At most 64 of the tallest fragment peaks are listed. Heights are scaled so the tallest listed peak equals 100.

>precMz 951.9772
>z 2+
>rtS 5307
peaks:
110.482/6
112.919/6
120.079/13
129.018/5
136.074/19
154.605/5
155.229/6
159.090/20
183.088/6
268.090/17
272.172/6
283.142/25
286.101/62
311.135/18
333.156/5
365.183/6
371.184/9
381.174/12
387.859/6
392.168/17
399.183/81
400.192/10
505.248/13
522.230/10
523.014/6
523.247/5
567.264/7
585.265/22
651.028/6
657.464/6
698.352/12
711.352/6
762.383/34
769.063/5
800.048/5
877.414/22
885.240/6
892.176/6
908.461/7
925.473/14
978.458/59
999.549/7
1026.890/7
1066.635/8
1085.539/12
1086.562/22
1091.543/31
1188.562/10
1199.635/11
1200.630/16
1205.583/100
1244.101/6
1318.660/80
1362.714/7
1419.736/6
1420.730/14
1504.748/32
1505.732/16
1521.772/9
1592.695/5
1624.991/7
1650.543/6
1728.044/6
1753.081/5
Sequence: (+42.01)-ENLWLNLTDGSILC(+57.02)GR, probability 90%
Molecular formula: C82H131N23O27S; Error: +4.9 ppm; Bonds covered: 10 of 15; Source protein: Ubiquitin carboxyl-terminal hydrolase 5 (USP5, P45974); Position in protein: 206-221; Taxon: Homo sapiens; Order not shown by the fragments: E1-N2, G10-I12, C14-R16
What each peak is: imm W (159.09), b2-H2O (268.09), b2 (286.10), a3 (371.18), b3-H2O (381.17), y3 (392.17), b3 (399.18), y4 (505.25), b4 (585.27), b5 (698.35), y7 (762.38), y8 (877.41), b7 (925.47), y9 (978.46), y10 (1091.54), y11-NH3 (1188.56), y11 (1205.58), y12 (1318.66), y13 (1504.75)

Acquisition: Biological source: Homo sapiens. Digest: trypsin. Which fragmentation method? HCD.